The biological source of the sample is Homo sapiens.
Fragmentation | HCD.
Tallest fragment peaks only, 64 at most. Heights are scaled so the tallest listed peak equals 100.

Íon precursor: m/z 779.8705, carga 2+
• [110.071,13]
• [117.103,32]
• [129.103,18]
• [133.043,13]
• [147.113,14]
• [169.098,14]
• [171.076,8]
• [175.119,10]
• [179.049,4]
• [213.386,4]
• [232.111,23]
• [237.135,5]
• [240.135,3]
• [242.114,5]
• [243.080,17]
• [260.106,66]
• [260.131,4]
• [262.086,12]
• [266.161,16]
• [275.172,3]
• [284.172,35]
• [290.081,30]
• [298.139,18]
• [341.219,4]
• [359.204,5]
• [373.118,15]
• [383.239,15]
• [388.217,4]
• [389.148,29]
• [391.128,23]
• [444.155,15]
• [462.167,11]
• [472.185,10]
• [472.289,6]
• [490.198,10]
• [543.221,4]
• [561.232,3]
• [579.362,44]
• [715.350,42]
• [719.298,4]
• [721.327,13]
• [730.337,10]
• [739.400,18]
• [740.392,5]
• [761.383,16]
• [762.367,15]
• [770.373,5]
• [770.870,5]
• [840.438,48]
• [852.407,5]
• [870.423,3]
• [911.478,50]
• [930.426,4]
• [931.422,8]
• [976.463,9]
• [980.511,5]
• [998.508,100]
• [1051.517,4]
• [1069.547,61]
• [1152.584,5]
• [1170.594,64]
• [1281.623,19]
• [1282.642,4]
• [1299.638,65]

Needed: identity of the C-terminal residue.
Lysine, written K.

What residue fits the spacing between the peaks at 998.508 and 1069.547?
A residue mass of 71.037, that of alanine (A), matches the observed gap of 71.039.

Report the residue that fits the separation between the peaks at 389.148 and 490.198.
The separation is 101.050, consistent with threonine (T) at residue mass 101.048.

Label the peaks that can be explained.
147.11 y1, 284.17 y2, 383.24 y3, 579.36 y5, 840.44 y7, 911.48 y8, 998.51 y9, 1069.55 y10, 1170.59 y11, 1299.64 y12, 730.34 y13++, 260.11 b2, 389.15 b3, 490.20 b4, 561.23 b5, 719.30 b7, 129.10 y1-H2O, 266.16 y2-H2O, 1152.58 y11-H2O, 1281.62 y12-H2O, 721.33 y13-H2O++, 472.19 b4-H2O, 543.22 b5-H2O, 232.11 a2, 770.87 parent-H2O++, 237.14 internal-VH, 262.09 internal-TC[Carbamidomethyl], 290.08 internal-C[Carbamidomethyl]E, 373.12 internal-C[Carbamidomethyl]ET-H2O, 391.13 internal-C[Carbamidomethyl]ET, 462.17 internal-C[Carbamidomethyl]ETA, 110.07 imm. H, 133.04 imm. C(cam)

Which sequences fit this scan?
VC[Carbamidomethyl]ETASATC[Carbamidomethyl]PVVHK
How sure: secure